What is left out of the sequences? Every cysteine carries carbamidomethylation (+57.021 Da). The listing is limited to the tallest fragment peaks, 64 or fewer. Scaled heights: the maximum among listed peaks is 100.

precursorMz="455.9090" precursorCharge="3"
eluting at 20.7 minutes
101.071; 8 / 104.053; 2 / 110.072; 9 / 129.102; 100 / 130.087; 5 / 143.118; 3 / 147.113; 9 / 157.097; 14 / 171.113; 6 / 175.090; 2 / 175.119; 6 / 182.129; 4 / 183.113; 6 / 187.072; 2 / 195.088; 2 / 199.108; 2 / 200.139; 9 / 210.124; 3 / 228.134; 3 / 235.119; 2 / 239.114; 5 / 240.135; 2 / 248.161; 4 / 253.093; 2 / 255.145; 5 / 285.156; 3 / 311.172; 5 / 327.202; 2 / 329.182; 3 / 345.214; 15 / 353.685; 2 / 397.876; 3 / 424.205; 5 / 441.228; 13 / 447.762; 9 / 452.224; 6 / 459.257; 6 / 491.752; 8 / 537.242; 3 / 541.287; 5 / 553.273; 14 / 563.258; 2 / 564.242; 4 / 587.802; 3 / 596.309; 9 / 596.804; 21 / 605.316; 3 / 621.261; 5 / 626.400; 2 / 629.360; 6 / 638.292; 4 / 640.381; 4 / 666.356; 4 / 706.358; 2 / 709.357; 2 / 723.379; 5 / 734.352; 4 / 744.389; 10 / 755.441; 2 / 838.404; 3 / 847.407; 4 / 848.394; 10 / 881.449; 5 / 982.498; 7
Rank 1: GVQVTHDGINPTK
Estimated probability: 99%
Other possibilities: none close
Modifications: none; Monoisotopic mass: 1364.7048 Da; Precursor error: +0.3 ppm; Backbone bonds with an ion: 10 of 12; Protein: Branched-chain amino acid ABC transporter (FRAAL0725, Q0RSR2); Protein's organism: Frankia alni
Peak annotations:
101.071: imm(Q)
110.072: imm(H)
129.102: a(2)
130.087: y(1)-NH3
143.118: GI-CO internal
147.113: y(1)
157.097: b(2)
171.113: GI internal
199.108: PT internal
200.139: VQ-CO internal
228.134: VQ internal
239.114: TH internal
248.161: y(2)
253.093: HD internal
285.156: b(3)
311.172: QVT-H2O internal
327.202: y(3)-H2O
329.182: QVT internal
345.214: y(3)
441.228: y(8) 2+
459.257: y(4)
491.752: y(9) 2+
541.287: y(10) 2+
596.309: y(11)-H2O 2+
596.804: y(11)-NH3 2+
605.316: y(11) 2+
629.360: y(6)
744.389: y(7)
881.449: y(8)
982.498: y(9)

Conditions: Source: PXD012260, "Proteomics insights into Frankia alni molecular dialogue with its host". In terms of species, the sample is from Frankia alni ACN14a. Proteomic profiling of the nitrogen-fixing actinobacterium Frankia alni ACN14a to define proteins involved in its molecular dialogue with its actinorhizal plant host. Conditions of this sample: strain: ACN14a. The peptides come from proteins digested with trypsin. For these measurements the instrument was Q Exactive.